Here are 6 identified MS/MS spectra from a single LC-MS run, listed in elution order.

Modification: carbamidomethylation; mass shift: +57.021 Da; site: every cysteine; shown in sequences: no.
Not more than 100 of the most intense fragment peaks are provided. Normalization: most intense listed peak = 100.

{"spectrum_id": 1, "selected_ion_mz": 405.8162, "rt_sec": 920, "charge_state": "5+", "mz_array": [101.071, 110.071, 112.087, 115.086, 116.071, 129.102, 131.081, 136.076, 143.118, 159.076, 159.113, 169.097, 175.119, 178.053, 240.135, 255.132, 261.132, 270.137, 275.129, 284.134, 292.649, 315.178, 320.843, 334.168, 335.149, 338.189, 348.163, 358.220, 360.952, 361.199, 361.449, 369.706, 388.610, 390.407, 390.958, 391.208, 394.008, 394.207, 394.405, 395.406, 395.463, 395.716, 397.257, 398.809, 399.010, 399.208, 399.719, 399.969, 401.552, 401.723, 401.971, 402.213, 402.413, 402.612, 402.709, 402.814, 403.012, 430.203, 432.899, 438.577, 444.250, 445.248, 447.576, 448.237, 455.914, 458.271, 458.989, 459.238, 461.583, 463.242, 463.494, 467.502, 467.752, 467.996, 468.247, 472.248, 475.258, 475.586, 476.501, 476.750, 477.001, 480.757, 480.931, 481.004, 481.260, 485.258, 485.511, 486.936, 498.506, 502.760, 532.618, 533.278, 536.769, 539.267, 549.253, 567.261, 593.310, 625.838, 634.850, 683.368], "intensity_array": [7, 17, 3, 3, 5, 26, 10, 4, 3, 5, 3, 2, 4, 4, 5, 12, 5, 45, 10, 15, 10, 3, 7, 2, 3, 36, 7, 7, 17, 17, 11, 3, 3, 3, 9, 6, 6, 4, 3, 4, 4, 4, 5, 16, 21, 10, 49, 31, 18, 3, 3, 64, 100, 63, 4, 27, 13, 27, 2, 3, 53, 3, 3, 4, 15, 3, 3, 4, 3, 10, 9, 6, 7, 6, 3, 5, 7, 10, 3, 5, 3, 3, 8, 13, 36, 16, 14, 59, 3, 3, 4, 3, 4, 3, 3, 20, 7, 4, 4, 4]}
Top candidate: SARDHQKLEREARICR, probability 99%
Error: -0.0 ppm
Cleavages seen: 12 of 15
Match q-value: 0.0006
Observed mass: 2024.045 Da
Peak assignments: 402.413 = parent-NH3 5+ | 402.213 = parent-H2O 5+ | 402.612 = parent-NH3 5+ M+1 | 486.936 = y11 3+ | 444.250 = y10 3+ | 338.189 = y5 2+ | 430.203 = b4 | 402.814 = parent-NH3 5+ M+2 | 567.261 = b5 | 401.552 = y9 3+ | 110.071 = immonium H | 284.134 = b5 2+ | 403.012 = parent-NH3 5+ M+3 | 275.129 = b5-H2O 2+ | 131.081 = a2 | 320.843 = y7 3+ | 101.071 = immonium Q | 348.163 = b6 2+ | 593.310 = y9-NH3 2+ | 472.248 = y7-NH3 2+ | 159.076 = b2 | 532.618 = y12 3+ | 175.119 = y1 | 448.237 = y3 | 402.709 = y6 2+ | 536.769 = y8-NH3 2+ | 539.267 = a5 | 112.087 = immonium R-NH3 | 480.757 = y7 2+ | 549.253 = b5-H2O | 335.149 = y2 | 315.178 = b3 | 533.278 = b9 2+

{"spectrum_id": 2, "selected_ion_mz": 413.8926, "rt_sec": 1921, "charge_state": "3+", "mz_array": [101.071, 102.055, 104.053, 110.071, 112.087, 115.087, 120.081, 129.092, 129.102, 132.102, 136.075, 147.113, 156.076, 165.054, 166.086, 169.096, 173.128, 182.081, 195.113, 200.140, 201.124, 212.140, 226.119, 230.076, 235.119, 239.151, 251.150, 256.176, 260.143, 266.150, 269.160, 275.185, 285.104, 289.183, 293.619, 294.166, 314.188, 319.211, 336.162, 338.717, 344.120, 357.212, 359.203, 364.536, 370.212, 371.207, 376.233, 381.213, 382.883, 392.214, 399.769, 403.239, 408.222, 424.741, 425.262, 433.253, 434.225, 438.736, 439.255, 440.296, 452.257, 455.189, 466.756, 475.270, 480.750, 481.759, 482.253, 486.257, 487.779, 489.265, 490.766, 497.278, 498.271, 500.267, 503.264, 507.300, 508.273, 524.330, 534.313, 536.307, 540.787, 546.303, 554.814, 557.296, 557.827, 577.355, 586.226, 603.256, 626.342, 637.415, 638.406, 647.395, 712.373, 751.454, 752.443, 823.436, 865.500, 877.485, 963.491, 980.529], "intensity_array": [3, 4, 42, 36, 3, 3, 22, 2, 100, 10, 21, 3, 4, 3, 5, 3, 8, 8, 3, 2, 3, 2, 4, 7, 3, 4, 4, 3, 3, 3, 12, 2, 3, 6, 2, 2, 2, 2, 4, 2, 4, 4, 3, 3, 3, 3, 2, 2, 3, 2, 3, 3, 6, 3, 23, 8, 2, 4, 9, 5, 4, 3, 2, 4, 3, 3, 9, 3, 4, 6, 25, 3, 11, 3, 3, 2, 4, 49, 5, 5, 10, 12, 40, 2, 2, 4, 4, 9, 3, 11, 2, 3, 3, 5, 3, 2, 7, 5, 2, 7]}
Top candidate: MKDNNLVRHL, probability 99%
Error: +0.5 ppm
Cleavages seen: 9 of 9
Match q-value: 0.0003
Observed mass: 1238.656 Da
Peak assignments: 524.330 = y4 | 104.053 = immonium M | 554.814 = y9 2+ | 110.071 = immonium H | 490.766 = y8 2+ | 425.262 = y3 | 546.303 = y9-NH3 2+ | 269.160 = y2 | 637.415 = y5 | 132.102 = y1 | 603.256 = b5 | 482.253 = y8-NH3 2+ | 433.253 = y7 2+ | 980.529 = y8 | 230.076 = internal DN | 865.500 = y7 | 751.454 = y6 | 586.226 = b5-NH3 | 344.120 = internal DNN | 251.150 = y2-H2O | 260.143 = b2 | 370.212 = y9 3+ | 424.741 = y7-NH3 2+ | 486.257 = b8 2+ | 112.087 = immonium R-NH3 | 256.176 = internal VR | 481.759 = y8-H2O 2+ | 507.300 = y4-NH3 | 294.166 = internal RH | 963.491 = y8-NH3 | 319.211 = y5 2+ | 376.233 = y6 2+ | 293.619 = b5-NH3 2+

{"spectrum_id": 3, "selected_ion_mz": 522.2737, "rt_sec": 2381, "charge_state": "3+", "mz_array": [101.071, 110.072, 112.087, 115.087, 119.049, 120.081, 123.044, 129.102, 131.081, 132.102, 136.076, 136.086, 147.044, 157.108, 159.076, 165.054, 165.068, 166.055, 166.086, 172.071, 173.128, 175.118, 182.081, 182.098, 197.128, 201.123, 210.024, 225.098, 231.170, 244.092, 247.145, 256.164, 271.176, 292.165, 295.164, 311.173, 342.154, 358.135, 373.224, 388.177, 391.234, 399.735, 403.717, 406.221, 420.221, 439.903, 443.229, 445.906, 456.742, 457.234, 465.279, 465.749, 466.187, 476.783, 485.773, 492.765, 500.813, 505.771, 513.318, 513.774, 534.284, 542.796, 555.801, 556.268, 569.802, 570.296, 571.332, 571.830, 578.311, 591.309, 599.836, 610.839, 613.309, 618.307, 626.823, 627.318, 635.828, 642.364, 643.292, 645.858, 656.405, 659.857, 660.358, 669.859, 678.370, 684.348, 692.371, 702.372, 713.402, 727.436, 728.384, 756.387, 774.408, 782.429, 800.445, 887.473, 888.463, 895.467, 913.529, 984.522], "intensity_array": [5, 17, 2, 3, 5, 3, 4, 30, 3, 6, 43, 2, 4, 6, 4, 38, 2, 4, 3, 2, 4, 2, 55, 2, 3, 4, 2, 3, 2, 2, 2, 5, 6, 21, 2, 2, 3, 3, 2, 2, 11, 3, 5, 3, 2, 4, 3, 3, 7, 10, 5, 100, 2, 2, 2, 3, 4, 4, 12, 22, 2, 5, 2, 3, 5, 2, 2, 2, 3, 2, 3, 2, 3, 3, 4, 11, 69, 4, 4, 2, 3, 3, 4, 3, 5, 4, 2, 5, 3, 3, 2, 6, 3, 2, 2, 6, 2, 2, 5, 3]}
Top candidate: SAQRAKASLNGADIY, probability 99%
Error: -0.8 ppm
Cleavages seen: 10 of 14
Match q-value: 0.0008
Taxon: Homo sapiens
Observed mass: 1563.799 Da
Peak assignments: 635.828 = b13 2+ | 182.081 = y1 | 136.076 = immonium Y | 627.318 = b13-NH3 2+ | 271.176 = internal AKA | 913.529 = b9 | 542.796 = b11 2+ | 569.802 = b12-NH3 2+ | 101.071 = immonium Q | 159.076 = b2 | 626.823 = b13-H2O 2+ | 642.364 = b6 | 505.771 = b10-NH3 2+ | 358.135 = internal NGAD | 713.402 = b7 | 131.081 = a2 | 578.311 = b12 2+ | 443.229 = b4 | 112.087 = immonium R-NH3 | 534.284 = b11-NH3 2+ | 244.092 = internal GAD | 800.445 = b8 | 692.371 = b14 2+ | 295.164 = y2 | 782.429 = b8-H2O

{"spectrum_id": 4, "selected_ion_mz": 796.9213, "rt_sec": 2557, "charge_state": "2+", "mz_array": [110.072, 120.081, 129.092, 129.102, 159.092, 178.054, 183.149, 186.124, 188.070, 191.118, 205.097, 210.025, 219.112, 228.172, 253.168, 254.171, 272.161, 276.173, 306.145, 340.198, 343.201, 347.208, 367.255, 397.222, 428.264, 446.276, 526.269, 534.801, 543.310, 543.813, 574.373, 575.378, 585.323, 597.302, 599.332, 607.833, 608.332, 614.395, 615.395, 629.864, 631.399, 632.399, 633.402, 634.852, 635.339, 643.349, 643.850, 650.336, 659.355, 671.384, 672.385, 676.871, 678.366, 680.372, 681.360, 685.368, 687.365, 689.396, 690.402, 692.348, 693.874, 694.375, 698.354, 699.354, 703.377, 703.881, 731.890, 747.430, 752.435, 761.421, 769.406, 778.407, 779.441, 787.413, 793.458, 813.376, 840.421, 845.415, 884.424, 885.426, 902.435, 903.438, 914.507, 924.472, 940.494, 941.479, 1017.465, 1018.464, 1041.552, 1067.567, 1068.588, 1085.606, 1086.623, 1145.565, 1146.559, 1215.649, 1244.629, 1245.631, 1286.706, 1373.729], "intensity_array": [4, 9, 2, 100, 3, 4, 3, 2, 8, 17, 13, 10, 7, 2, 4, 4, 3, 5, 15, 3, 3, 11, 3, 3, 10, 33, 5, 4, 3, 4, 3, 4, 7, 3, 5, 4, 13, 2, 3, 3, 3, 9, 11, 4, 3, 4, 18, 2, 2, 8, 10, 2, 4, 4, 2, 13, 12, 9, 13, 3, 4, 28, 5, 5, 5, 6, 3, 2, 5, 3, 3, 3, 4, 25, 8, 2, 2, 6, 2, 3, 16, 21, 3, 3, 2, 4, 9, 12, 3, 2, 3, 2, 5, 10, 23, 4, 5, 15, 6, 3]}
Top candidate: AFKVKDGPGGKEATW as its M+2 isotope, probability 99%
Cleavages seen: 10 of 14
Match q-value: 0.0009
Taxon: Homo sapiens
Observed mass: 1591.828 Da (M+2 peak)
Peak assignments: 446.276 = b4 | 694.375 = b14 2+ M+1 | 1146.559 = y11 M+1 | 903.438 = y9 M+1 | 643.850 = b13 2+ M+1 | 191.118 = a2 | 902.435 = y9 | 306.145 = y2 | 1245.631 = y12 M+1 | 690.402 = b6 M+1 | 608.332 = b12 2+ M+1 | 205.097 = y1 | 1018.464 = y10 M+1 | 347.208 = b3 | 428.264 = b4-H2O | 1145.565 = y11 | 672.385 = b6-H2O M+1 | 1017.465 = y10 | 689.396 = b6 | 120.081 = immonium F | 671.384 = b6-H2O | 219.112 = b2 | 845.415 = y8 | 1244.629 = y12 | 543.813 = b11 2+ M+1 | 693.874 = b14 2+ | 534.801 = b11-NH3 2+ | 643.349 = b13 2+ | 607.833 = b12 2+ | 575.378 = b5 M+1 | 1068.588 = b11-NH3 | 885.426 = y9-H2O M+1 | 574.373 = b5 | 340.198 = internal PGGK | 159.092 = immonium W | 543.310 = b11 2+ | 343.201 = internal VKD | 1085.606 = b11 | 940.494 = b10-NH3 | 884.424 = y9-H2O

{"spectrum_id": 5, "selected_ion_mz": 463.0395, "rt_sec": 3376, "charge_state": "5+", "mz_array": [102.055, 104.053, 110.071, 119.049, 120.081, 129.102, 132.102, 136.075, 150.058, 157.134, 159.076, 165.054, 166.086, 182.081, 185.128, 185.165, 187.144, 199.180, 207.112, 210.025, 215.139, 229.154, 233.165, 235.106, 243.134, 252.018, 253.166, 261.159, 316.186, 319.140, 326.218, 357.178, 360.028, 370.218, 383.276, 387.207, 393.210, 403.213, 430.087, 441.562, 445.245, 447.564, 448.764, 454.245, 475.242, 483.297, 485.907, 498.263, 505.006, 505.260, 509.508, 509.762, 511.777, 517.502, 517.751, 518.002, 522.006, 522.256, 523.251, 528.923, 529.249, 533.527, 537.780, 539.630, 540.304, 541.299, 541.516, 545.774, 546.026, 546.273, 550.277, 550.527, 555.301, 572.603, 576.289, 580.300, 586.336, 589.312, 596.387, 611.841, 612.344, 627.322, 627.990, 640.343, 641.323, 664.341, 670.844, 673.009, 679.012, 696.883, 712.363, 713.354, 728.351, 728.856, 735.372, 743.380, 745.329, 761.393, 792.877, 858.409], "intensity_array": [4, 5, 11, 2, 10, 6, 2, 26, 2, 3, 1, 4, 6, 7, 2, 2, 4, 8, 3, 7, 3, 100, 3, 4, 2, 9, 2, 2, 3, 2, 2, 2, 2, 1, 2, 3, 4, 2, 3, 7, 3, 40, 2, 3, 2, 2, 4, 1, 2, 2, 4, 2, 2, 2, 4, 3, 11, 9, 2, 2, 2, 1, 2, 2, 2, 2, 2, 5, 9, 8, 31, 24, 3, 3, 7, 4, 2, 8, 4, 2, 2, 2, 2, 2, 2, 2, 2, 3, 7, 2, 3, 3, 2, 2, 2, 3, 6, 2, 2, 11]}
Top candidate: LIRVNMEDLREQTHTRHY, probability 99%
Error: -1.7 ppm
Cleavages seen: 10 of 17
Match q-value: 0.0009
Observed mass: 2310.161 Da
Peak assignments: 447.564 = y10 3+ | 136.075 = immonium Y | 110.071 = immonium H | 199.180 = a2 | 182.081 = y1 | 576.289 = y4 | 104.053 = immonium M | 596.387 = b5 | 485.907 = y11 3+ | 102.055 = immonium E | 713.354 = y5 | 572.603 = y13 3+ | 233.165 = b4-NH3 2+ | 528.923 = y12 3+ | 383.276 = b3 | 357.178 = y5 2+ | 728.856 = y11 2+ M+1 | 728.351 = y11 2+ | 475.242 = y3 | 670.844 = y10 2+ | 612.344 = b10-H2O 2+ M+1 | 319.140 = y2 | 611.841 = b10-H2O 2+ | 792.877 = y12 2+ | 370.218 = internal RVN

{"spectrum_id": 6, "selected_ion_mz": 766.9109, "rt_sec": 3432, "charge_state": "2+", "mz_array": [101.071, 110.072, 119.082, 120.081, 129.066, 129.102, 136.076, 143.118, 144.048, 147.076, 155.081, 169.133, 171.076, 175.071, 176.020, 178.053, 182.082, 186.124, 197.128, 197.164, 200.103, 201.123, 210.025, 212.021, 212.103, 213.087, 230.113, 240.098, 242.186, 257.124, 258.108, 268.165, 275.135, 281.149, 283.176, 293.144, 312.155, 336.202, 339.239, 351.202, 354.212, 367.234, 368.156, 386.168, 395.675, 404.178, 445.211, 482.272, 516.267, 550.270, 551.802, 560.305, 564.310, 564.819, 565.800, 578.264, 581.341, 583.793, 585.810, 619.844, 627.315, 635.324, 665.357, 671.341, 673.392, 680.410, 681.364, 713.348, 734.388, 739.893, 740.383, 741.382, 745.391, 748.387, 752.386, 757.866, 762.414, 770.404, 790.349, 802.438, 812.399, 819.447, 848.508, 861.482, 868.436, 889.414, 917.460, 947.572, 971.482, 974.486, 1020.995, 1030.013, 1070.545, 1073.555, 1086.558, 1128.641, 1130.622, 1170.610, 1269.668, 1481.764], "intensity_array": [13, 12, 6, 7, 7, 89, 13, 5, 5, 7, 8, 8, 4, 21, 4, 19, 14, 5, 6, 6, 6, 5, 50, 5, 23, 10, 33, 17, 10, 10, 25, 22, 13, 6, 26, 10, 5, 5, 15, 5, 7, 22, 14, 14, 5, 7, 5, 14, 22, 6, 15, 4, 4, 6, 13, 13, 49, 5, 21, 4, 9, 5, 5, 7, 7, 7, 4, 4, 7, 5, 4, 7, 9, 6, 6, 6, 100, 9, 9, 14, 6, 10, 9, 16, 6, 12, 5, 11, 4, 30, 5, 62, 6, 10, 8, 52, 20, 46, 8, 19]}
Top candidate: SSTQPGLVPGKAQVY as its M+1 isotope, probability 99%
Cleavages seen: 7 of 14
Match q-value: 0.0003
Taxon: Homo sapiens
Observed mass: 1531.807 Da (M+1 peak)
Peak assignments: 762.414 = y7 | 1128.641 = y11 | 581.341 = internal PGKAQV | 283.176 = internal PGK | 258.108 = b3-H2O | 268.165 = internal PGL | 367.234 = internal PGLV | 175.071 = b2 | 861.482 = y8 | 386.168 = b4-H2O | 482.272 = internal PGKAQ | 182.082 = y1 | 101.071 = immonium Q | 136.076 = immonium Y | 745.391 = y7-NH3 | 770.404 = b8 | 404.178 = b4 | 147.076 = a2 | 354.212 = internal PGKA | 671.341 = b7 | 281.149 = y2 | 564.819 = y11 2+ | 752.386 = b8-H2O | 665.357 = y6

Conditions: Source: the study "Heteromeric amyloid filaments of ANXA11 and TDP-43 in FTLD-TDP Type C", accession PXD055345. The sample was obtained from Homo sapiens. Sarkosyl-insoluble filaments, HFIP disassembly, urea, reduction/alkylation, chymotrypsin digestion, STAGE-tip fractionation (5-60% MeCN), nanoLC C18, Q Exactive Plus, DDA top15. The sample: material: prefrontal cortex, sarkosyl-insoluble filament extract; clinical group: FTLD-TDP type C; extract: sarkosyl-insoluble, chymotrypsin digest; fraction: 3. Protein cleavage by chymotrypsin. Tandem mass spectra were obtained on Q Exactive Plus by means of HCD fragmentation.